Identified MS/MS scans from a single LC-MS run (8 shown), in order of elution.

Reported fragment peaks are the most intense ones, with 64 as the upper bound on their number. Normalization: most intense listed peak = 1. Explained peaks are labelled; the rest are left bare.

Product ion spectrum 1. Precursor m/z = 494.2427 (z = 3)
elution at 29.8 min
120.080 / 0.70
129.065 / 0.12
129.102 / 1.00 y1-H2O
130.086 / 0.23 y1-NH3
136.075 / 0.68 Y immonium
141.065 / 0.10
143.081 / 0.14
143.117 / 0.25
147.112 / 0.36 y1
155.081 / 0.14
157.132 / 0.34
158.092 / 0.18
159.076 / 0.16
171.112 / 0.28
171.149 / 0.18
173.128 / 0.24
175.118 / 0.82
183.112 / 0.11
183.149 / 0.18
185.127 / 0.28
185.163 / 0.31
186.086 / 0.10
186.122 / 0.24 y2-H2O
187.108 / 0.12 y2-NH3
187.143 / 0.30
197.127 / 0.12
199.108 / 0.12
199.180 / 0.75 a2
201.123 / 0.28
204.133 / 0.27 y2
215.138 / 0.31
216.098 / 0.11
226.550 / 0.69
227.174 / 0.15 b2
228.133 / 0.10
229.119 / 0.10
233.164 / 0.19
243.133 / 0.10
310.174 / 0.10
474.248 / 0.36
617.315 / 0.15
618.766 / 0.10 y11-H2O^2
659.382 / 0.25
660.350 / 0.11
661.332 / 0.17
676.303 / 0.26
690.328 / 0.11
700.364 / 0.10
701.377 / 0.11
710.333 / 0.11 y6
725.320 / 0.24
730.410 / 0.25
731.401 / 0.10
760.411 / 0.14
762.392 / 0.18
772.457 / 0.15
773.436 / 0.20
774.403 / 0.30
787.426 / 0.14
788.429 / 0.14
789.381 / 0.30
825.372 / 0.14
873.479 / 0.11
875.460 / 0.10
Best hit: LIEDGKDIDYDGK [highly likely]
Precursor mass error: -2.0 ppm
Intensity explained: 26%

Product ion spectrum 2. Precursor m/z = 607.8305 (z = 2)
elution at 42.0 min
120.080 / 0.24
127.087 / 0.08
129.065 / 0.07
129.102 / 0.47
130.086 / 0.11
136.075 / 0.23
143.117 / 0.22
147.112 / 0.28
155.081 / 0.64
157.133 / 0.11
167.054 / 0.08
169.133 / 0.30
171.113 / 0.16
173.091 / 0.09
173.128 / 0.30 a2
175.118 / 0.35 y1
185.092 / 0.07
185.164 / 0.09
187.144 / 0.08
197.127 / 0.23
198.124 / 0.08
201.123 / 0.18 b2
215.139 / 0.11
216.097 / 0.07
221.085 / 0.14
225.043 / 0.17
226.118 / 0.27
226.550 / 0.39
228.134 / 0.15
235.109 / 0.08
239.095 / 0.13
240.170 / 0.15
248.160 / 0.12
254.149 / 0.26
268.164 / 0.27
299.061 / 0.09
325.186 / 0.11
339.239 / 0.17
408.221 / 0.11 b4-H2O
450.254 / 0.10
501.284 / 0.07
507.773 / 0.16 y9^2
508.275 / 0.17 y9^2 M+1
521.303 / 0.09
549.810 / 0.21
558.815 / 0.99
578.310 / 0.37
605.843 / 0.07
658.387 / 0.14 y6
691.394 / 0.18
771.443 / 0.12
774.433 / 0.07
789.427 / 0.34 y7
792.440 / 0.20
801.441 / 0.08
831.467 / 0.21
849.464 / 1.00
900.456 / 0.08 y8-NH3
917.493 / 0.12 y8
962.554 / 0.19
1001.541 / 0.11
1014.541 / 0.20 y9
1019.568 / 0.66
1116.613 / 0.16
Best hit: TVPQMATITPR [highly likely]
Precursor mass error: -2.0 ppm
Intensity explained: 16%
Probable second peptide in the scan: VPGLGTIGATTTK/2 at m/z 608.35, with y1 147.112, b2 197.127, y2 248.160, b3 254.149, y4 450.254, y6 578.310, y7 691.394, y8 792.440, y9 849.464, y10 962.554, y11 1019.568

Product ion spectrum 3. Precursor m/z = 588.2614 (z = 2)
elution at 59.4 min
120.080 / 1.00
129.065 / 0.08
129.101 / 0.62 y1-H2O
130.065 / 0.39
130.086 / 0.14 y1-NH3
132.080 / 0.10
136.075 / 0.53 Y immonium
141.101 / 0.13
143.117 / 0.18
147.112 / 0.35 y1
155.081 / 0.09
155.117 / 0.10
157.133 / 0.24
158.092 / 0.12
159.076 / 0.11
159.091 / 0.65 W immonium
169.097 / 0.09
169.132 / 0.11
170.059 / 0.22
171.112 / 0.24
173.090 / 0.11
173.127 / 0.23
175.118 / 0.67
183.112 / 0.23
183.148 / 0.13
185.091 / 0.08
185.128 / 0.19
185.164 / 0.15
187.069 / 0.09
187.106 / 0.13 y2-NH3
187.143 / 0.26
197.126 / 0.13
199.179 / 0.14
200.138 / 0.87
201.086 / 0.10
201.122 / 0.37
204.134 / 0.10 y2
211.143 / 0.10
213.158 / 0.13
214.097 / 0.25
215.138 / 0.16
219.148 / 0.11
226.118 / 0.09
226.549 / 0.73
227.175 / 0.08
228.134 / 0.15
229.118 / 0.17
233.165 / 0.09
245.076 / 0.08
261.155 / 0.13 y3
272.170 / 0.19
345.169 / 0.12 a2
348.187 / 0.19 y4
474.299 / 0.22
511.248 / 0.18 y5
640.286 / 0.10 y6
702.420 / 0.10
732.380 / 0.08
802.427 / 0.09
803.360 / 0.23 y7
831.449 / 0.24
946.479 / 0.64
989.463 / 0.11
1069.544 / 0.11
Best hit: WWYEYSGGK [almost certain]
Precursor mass error: -0.1 ppm
Intensity explained: 24%

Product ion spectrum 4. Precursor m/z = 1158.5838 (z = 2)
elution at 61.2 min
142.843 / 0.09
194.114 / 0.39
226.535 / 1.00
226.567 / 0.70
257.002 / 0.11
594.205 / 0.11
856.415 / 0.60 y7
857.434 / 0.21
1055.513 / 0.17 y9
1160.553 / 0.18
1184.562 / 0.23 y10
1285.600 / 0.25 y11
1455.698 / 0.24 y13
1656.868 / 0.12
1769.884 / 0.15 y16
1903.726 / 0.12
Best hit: YGVQVNSLGLTEAQPENNVQR [highly likely]
Precursor mass error: +1.1 ppm
Intensity explained: 35%

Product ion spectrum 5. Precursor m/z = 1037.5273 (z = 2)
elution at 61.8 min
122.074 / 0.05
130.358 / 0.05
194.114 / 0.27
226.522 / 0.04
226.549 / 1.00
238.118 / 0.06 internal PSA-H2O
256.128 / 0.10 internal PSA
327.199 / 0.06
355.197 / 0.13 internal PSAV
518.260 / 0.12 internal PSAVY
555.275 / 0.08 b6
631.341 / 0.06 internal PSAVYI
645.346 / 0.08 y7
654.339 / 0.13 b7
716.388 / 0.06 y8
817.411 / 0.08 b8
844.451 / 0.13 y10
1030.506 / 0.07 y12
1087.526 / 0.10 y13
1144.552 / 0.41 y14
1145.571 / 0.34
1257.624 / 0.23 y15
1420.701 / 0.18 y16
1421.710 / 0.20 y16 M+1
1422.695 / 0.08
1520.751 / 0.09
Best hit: LGEPSAVYIGGADGAAGAAEAVK [highly likely]
Precursor mass error: +1.1 ppm
Intensity explained: 53%

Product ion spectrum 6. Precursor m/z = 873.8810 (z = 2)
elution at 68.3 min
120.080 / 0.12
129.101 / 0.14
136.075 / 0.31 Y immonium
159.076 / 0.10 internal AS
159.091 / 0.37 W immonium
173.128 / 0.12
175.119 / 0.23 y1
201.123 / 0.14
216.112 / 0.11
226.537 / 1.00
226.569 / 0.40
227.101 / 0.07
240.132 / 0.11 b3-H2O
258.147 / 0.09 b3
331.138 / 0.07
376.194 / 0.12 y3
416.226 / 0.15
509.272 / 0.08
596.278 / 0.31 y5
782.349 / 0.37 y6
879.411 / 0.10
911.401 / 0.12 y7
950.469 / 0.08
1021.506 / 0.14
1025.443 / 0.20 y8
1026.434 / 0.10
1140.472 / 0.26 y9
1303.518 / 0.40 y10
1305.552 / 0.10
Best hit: VASWYDNEWGYSNR [almost certain]
Precursor mass error: +2.3 ppm
Intensity explained: 51%

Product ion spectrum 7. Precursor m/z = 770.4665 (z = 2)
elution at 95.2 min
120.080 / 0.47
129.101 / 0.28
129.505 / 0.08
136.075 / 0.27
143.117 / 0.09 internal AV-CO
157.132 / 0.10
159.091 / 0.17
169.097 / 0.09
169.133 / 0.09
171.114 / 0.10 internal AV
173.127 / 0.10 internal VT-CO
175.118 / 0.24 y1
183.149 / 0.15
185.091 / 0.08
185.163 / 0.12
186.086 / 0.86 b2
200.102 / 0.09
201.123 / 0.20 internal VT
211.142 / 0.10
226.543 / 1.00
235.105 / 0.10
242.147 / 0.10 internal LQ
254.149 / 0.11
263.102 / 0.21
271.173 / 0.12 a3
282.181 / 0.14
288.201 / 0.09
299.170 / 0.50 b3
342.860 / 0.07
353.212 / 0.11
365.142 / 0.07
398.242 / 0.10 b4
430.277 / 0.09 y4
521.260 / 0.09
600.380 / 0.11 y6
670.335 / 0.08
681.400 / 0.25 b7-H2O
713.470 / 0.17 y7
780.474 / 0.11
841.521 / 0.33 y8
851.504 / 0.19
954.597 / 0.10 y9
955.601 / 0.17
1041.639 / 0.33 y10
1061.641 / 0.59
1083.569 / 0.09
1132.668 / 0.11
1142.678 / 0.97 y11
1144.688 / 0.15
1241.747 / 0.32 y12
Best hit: ANLVTSLQLAVLAAR [almost certain]
Precursor mass error: +2.6 ppm
Intensity explained: 48%

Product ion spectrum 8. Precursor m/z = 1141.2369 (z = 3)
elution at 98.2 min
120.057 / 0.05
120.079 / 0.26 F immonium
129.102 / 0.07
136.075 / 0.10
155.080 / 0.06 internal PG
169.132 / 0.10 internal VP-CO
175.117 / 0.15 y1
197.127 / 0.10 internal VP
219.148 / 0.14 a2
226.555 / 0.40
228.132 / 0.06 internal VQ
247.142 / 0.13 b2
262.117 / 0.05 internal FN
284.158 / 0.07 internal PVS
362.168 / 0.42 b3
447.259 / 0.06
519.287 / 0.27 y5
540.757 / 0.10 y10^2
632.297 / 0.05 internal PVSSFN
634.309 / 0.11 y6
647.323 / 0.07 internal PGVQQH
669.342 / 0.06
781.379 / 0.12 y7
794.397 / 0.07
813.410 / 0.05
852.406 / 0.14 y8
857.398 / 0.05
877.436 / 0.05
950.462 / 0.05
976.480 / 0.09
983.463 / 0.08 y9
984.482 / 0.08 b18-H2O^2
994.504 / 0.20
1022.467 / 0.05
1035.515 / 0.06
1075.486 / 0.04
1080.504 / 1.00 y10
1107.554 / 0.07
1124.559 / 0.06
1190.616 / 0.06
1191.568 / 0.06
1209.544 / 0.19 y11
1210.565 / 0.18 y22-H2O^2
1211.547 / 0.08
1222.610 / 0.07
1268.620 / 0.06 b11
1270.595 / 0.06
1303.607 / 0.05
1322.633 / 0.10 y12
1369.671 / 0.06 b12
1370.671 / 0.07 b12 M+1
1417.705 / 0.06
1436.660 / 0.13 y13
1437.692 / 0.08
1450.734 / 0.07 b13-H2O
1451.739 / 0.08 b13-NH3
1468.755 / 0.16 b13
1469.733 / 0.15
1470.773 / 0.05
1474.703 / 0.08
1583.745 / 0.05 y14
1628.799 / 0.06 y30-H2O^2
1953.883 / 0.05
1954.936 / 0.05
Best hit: FVDLPGVQQHFTVPVSSFNLEPMAFDGSSIR [almost certain]
Precursor mass error: +2.2 ppm
Intensity explained: 66%

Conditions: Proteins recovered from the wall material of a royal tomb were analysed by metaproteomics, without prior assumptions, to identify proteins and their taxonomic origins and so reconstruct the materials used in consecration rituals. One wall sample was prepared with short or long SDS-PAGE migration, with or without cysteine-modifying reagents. Conditions of this sample: material: tomb wall material. Digested with trypsin. MS/MS on Orbitrap Exploris 480, fragmentation by HCD.